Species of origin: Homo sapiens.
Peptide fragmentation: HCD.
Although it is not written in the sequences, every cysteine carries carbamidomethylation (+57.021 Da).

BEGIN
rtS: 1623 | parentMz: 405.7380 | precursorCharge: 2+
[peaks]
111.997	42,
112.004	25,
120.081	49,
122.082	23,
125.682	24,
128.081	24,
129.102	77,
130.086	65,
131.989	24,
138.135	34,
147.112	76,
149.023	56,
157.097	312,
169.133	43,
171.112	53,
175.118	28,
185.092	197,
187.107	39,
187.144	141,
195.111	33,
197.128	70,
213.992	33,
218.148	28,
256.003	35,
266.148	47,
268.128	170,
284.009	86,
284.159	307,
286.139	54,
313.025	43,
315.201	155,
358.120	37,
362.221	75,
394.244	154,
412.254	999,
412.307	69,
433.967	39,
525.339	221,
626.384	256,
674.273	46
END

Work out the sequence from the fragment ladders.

Precursor m/z = 405.7380, charge = 2+, neutral mass = 809.461 Da.

y series, C-terminal end first, starting from the mass of water plus a proton (19.018):
y1 147.112: +128.094 = K
y2 218.148: +71.036 = A
y3 315.201: +97.053 = P
y4 412.254: +97.053 = P
y5 525.339: +113.085 = L/I
y6 626.384: +101.045 = T
Intact peptide (MH+) less the final y ion: 184.08 = maybe P + S; order not shown

b series | from N-terminus | start H+ (1.007):
b2 185.092: +184.085 = maybe P + S; order not shown
b3 286.139: +101.047 = T

Putting the steps together: [184.085]TLPPAK. This is not a full sequence. I and L are not distinguished.

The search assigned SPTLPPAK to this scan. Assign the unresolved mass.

184.085 Da is SP, whose residues add up to 184.085.
Its calculated mass is 809.465 Da, and the precursor gives 809.461.

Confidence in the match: very high, 99%
Peak assignments: y1 147.112, y2 218.148, y3 315.201, y4 412.254, y5 525.339, y6 626.384, y7 2+ 362.221, b2 185.092, b3 286.139, y1-H2O 129.102, y1-NH3 130.086, y4-H2O 394.244, b3-H2O 268.128, a2 157.097, internal-PP 195.111, internal-PPA 266.148